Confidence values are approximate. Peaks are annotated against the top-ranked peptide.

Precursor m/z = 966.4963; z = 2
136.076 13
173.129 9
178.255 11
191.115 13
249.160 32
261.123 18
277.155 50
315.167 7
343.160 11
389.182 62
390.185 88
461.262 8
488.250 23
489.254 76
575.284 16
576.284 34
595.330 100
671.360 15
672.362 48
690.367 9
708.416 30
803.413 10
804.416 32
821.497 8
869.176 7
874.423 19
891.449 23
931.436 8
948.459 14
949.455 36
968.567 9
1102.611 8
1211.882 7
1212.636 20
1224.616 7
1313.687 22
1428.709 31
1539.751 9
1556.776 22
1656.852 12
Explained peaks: 595.330 [y6+], 708.416 [y7+], 821.497 [y8+], 968.567 [y9+], 1212.636 [y11+], 1313.687 [y12+], 1428.709 [y13+], 1556.776 [y14+], 277.155 [b2+], 1539.751 [y14-NH3+], 249.160 [a2+], 343.160 [internal-VQD], 136.076 [imm Y]
Ranking:
1. YLVQDTDEFILPTGANK(+8.01)	firm, 99%
Modified residues: a heavy SILAC label on K17
Formula: C81[13C]6H134N18[15N]2O29
Monoisotopic mass: 1930.9768 Da
Error: +0.7 ppm
Bonds covered: 9 of 16
Observed mass: 1930.978 Da
Order not fixed by the main ion series: Y1-L2, D7-E8, P12-K17

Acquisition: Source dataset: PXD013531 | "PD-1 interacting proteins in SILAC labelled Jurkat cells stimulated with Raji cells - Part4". Species of origin: Homo sapiens. Recorded for this sample: strain: Jurkat T cells with heavy-labelled Raji B cells; material: PD-1-OST affinity-purified complexes from cell lysate; extract: Strep-Tactin affinity purification. Digestion was done with trypsin. The instrument in this experiment was Orbitrap Fusion Lumos. Processing: isotope clusters collapsed and converted to charge 1; other peaks left as measured.